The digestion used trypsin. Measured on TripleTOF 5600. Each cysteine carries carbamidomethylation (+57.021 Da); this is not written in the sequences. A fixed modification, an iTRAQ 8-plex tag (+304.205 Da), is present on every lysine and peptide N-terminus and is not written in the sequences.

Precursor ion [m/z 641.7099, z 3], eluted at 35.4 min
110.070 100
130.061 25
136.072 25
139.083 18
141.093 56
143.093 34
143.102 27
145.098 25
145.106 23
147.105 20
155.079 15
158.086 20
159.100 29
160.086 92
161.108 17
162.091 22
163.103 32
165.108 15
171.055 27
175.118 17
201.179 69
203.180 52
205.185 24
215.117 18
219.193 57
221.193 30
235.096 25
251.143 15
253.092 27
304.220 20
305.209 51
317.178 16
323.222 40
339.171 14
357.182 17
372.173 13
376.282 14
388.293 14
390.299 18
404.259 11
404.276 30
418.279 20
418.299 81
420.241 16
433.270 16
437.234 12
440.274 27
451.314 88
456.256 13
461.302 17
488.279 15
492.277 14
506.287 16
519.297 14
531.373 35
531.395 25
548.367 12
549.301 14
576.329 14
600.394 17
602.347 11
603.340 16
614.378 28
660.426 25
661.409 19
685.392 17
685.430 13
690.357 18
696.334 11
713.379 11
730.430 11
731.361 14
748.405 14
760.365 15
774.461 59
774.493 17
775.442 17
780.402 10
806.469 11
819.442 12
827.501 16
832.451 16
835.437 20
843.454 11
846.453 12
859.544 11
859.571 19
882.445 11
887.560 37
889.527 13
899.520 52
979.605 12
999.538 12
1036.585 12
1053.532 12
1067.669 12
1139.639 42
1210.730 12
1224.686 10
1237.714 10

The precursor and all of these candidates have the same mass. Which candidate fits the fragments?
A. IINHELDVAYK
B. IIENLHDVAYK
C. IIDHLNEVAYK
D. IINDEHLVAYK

B, IIENLHDVAYK. Matched ions (b and y): 7 for A, 11 for B, 6 for C and 6 for D.

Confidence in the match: firm
What each peak is: 451.31 = y1 +K | 614.38 = y2 +Y | 685.43 = y3 +A | 899.52 = y5 +DV | 1036.59 = y6 +H | 418.30 = b1 +I | 531.37 = b2 +I | 660.43 = b3 +E | 774.46 = b4 +N | 887.56 = b5 +L | 1139.64 = b7 +HD | 390.30 = a1 | 110.07 = imm H